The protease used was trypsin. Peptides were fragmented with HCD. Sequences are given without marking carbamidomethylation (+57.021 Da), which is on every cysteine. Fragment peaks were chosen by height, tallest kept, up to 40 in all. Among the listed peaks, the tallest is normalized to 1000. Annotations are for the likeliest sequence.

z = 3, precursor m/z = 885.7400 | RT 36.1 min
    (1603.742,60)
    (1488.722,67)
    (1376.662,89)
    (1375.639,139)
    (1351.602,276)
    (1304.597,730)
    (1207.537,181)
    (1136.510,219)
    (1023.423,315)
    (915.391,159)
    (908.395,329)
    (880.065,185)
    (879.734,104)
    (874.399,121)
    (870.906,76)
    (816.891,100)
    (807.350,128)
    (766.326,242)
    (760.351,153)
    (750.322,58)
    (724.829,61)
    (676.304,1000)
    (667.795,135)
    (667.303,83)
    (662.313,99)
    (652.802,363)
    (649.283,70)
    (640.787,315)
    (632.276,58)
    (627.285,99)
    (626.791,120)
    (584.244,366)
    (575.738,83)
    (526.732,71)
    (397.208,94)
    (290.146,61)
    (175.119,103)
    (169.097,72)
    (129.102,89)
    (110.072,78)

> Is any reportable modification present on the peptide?
No, none to report.

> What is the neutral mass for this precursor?
2654.198 Da, where the mass equals 3 times (m/z − 1.00728).

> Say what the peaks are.
175.12 y1 +R | 290.15 y2 +D | 649.28 y5 +TEE | 750.32 y6 +T | 807.35 y7 +G | 908.40 y8 +T | 1023.42 y9 +D | 1136.51 y10 +L | 1207.54 y11 +A | 1304.60 y12 +P | 652.80 y12²⁺ | 1375.64 y13 +A | 1488.72 y14 +L | 1603.74 y15 +D | 870.91 y16²⁺ +H | 915.39 b8 | 526.73 b9²⁺ +H | 584.24 b10²⁺ +D | 640.79 b11²⁺ +L | 1351.60 b12 +A | 676.30 b12²⁺ | 724.83 b13²⁺ +P | 760.35 b14²⁺ +A | 816.89 b15²⁺ +L | 874.40 b16²⁺ +D | 632.28 b11-NH3²⁺ | 667.30 b12-H2O²⁺ | 667.80 b12-NH3²⁺ | 879.73 parent-H2O³⁺ | 880.07 parent-NH3³⁺ | 169.10 internal-AP | 397.21 internal-DLAP | 110.07 Imm-H

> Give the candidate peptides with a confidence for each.
KDNGEFSHHDLAPALDTGTTEEDR
How sure: very high, 99%

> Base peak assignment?
That peak, m/z 676.304, is b12²⁺: the first 12 residues (KDNGEFSHHDLA), charge 2+.

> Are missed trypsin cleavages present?
Total missed: 1 (after K1).